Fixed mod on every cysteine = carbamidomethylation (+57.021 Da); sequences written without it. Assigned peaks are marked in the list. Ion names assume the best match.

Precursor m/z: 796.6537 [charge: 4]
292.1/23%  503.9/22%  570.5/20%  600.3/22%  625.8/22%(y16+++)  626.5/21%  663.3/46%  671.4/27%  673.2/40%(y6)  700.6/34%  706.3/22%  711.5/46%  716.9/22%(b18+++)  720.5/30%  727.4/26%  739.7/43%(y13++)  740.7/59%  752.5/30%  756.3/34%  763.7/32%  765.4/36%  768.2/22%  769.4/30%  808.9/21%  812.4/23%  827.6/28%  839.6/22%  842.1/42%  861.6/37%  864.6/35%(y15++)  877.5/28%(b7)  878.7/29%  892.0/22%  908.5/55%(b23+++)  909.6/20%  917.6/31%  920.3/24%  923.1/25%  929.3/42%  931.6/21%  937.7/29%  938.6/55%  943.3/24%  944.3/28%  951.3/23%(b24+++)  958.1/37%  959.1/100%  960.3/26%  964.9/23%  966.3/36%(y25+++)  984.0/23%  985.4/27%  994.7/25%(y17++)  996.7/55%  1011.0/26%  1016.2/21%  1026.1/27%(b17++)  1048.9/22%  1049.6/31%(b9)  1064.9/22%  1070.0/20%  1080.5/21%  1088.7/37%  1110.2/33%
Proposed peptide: RMPITYDN(+0.98)GFLFIHTDKPVYTPDQSVK
Estimated confidence: 75%
Alternative assignments: RMPITYDNGFLFIHTDKPVYTPDQSVK at M+1 (10%)
Source protein: Complement C5 (C5, P01031)
Location: 116-142
Species: Homo sapiens
Precursor neutral mass: 3182.586 Da

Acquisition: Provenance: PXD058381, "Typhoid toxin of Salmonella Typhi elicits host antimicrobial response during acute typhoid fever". Organism of origin: Homo sapiens. Recorded for this sample: material: blood plasma, immunodepleted of 14 abundant proteins. The proteins underwent trypsin digestion. MS2 spectra: CID, acquired on LTQ Orbitrap Elite. Fragments were measured at unit resolution, so match them within 0.5 m/z.